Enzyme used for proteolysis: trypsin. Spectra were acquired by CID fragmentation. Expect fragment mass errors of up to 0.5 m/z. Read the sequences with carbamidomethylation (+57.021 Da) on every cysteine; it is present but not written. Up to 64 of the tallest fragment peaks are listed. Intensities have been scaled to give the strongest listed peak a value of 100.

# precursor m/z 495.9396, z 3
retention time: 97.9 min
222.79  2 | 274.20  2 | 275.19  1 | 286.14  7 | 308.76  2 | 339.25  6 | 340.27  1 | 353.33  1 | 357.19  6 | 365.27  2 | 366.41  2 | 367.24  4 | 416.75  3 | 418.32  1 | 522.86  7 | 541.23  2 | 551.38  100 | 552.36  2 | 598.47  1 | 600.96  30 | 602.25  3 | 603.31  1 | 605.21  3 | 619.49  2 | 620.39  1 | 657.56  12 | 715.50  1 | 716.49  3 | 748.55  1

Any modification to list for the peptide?
No, none.

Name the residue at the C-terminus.
R, arginine.

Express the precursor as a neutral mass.
1484.797 Da, where the mass equals 3 times (m/z − 1.00728).

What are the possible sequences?
GDLVGVITDGDIRR
Reliability: 0.99
Other contenders: none

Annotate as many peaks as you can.
308.76: y5++ | 416.75: y7++ | 522.86: y9++ | 551.38: y10++ | 600.96: y11++ | 657.56: y12++ | 286.14: b3 | 367.24: b4-H2O

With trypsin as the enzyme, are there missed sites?
The number of missed sites is 1: after R13.

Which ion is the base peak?
At m/z 551.38 the ion is y10++, which denotes the last 10 residues (GVITDGDIRR), charge 2+.